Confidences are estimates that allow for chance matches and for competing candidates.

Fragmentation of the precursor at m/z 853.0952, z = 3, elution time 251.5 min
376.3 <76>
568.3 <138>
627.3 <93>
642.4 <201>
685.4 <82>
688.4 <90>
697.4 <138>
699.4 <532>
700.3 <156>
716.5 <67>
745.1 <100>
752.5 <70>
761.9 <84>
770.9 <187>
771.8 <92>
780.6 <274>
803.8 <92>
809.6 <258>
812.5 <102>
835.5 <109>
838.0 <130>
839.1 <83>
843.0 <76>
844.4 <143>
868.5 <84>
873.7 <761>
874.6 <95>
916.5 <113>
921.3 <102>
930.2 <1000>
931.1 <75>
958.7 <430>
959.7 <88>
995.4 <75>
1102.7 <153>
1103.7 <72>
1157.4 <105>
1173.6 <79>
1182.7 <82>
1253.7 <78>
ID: [TMT6plex]-GATLIC[Carbamidomethyl]AWAEEGADALGPDGQLL
Certainty: 0.90
Mods: a TMT 6/10/11-plex tag on the N-terminus and carbamidomethylation on C6 | Formula: C109[13C]4H178N27[15N]O37S | Monoisotopic mass: 2556.2733 Da | Precursor error: -3.7 ppm | Bond coverage: 12 of 22 | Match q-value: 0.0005 | Precursor neutral mass: 2556.264 Da | Specificity: one end was not made by the enzyme
Ion assignments: 642.4 y6, 685.4 b5, 699.4 y7, 700.3 y7 M+1, 716.5 b11++, 745.1 b12++, 780.6 b13++, 812.5 y8, 838.0 b14++, 873.7 b15++, 916.5 b7, 921.3 b16-H2O++, 930.2 b16++, 958.7 b17++, 1102.7 b8, 1103.7 b8 M+1, 1157.4 b21++, 1173.6 b9

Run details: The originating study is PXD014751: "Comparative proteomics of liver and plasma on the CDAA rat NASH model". The origin of the sample is Rattus norvegicus. Experimental condition: strain: Han Wistar (RjHan:WI); time: 12 weeks on diet; diet: CDAA and CSAA animals mixed in one TMT plex. Proteins were digested with trypsin. The peptide ions were fragmented by CID; the mass spectrometer was Orbitrap Fusion Lumos. Fragment masses are of low resolution, good to about 0.5 m/z.